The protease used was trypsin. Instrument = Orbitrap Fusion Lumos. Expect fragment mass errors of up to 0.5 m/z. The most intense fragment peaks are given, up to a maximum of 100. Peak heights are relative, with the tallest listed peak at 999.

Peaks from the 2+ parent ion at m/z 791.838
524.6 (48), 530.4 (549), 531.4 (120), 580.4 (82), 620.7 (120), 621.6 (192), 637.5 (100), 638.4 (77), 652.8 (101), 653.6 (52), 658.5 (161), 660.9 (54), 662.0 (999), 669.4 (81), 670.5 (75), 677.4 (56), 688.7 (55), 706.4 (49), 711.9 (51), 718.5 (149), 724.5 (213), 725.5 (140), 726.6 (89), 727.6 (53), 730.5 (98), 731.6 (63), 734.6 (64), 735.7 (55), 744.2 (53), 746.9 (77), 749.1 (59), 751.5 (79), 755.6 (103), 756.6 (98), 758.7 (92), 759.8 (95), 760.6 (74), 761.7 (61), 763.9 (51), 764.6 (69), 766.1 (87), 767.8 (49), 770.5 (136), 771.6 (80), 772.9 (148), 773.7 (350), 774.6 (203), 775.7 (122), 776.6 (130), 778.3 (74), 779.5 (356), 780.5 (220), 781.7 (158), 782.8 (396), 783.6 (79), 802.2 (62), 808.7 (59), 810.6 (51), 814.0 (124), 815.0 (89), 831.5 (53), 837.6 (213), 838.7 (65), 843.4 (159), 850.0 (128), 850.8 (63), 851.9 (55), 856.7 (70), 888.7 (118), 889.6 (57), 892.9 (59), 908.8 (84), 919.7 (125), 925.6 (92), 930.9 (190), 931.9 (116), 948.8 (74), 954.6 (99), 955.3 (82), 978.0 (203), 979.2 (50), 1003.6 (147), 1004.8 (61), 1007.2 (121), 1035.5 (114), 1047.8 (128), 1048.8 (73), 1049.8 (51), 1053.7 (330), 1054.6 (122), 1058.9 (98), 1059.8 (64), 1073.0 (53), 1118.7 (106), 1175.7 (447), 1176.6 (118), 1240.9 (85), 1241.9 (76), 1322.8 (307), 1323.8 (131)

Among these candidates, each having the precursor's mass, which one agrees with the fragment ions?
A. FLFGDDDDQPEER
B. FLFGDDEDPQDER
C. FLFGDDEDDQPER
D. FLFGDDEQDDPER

The answer is FLFGDDDDQPEER, option A. Count the b and y ions that match: 14 for A, 8 for B, 9 for C and 8 for D.

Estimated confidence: secure
Ion assignments: 530.4 -> y(4) | 531.4 -> y(4) isotope | 580.4 -> b(5) | 658.5 -> y(5) | 662.0 -> y(11)++ | 677.4 -> b(6)-H2O | 718.5 -> y(12)++ | 773.7 -> y(6) | 774.6 -> y(6) isotope | 782.8 -> parent-H2O++ | 810.6 -> b(7) | 888.7 -> y(7) | 889.6 -> y(7) isotope | 925.6 -> b(8) | 1003.6 -> y(8) | 1004.8 -> y(8) isotope | 1035.5 -> b(9)-H2O | 1053.7 -> b(9) | 1054.6 -> b(9) isotope | 1118.7 -> y(9) | 1175.7 -> y(10) | 1176.6 -> y(10) isotope | 1322.8 -> y(11) | 1323.8 -> y(11) isotope